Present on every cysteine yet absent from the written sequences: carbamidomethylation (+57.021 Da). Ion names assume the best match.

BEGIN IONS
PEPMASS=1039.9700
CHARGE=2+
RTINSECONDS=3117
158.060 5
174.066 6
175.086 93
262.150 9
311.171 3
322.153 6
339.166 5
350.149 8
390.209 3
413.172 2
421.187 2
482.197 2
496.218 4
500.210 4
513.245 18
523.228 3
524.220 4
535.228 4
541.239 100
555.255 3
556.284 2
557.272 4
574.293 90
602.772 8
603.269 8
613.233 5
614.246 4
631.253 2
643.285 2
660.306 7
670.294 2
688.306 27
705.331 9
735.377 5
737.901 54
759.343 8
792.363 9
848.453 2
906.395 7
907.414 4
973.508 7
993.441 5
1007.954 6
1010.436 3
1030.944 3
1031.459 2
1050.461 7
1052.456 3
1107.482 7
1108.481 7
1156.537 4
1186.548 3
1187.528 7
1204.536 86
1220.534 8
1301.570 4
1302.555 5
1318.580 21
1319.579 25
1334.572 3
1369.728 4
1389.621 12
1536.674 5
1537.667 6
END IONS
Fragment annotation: [(262.150, "y2"), (390.209, "y3"), (574.293, "y5"), (705.331, "y6"), (792.363, "y7"), (993.441, "y9"), (1050.461, "y10"), (1107.482, "y11"), (1204.536, "y12"), (602.772, "y12++"), (1318.580, "y13"), (1389.621, "y14"), (1536.674, "y15"), (556.284, "y5-H2O"), (557.272, "y5-NH3"), (688.306, "y6-NH3"), (339.166, "b3-H2O"), (1031.459, "precursor-NH3++"), (500.210, "int PGGSNS"), (603.269, "y12++ isotope"), (1108.481, "y11 isotope"), (1319.579, "y13 isotope"), (1537.667, "y15 isotope")]
Candidate sequences: {"Q[+0.9840]NLWFANPGGSNSMPSQSR": "tentative", "QN[+0.9840]LWFANPGGSNSMPSQSR": "tentative"}
These differ only in where the modification sits.
Organism: Homo sapiens
Precursor neutral mass: 2077.925 Da

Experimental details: In terms of species, the sample is from Homo sapiens. Proteins were subjected to digestion with trypsin. MS/MS fragmentation: HCD.